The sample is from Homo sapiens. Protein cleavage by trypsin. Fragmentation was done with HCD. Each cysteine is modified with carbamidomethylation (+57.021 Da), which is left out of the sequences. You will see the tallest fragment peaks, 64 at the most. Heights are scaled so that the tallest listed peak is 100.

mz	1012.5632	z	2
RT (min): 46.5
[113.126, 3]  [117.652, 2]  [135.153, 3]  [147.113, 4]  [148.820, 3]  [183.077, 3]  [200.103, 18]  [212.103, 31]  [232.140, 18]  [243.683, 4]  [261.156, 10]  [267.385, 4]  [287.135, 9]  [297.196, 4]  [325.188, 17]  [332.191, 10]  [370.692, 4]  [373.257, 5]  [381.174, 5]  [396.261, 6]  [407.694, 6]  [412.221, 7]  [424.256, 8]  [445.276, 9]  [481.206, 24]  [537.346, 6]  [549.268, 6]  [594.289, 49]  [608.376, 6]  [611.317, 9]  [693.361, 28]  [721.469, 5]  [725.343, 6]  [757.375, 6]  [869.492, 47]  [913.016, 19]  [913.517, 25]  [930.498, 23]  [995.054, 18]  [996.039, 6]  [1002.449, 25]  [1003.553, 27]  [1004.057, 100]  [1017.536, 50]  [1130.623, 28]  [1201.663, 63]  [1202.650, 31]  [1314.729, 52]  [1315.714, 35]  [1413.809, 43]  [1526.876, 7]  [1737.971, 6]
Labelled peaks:
y1	147.113
y2	261.156
y3	332.191
y4	445.276
y9	930.498
y10	1017.536
y11	1130.623
y12	1201.663
y13	1314.729
y14	1413.809
y15	1526.876
y17	1737.971
y17(2+)	869.492
y18(2+)	913.016
b2	200.103
b3	287.135
b6	611.317
b2-NH3	183.077
b5-NH3	481.206
b6-NH3	594.289
b7-NH3	693.361
precursor-H2O(2+)	1003.553
precursor-NH3(2+)	1004.057
internal PN	212.103
internal PNI	325.188
internal SPNI	412.221
internal PNIV	424.256
internal PNIVIA	608.376
y18(2+) isotope	913.517
Sequence: QASPNIVIALSGNKADLANK 99%
Formula: C87H150N26O29
Calculated mass: 2023.1062 Da
Error: +2.8 ppm
Explained intensity: 78%
Backbone bonds with an ion: 13 of 19
Protein: Ras-related protein Rab-5A (RAB5A, P20339)
Protein positions: 121-140
Neutral mass: 2023.112 Da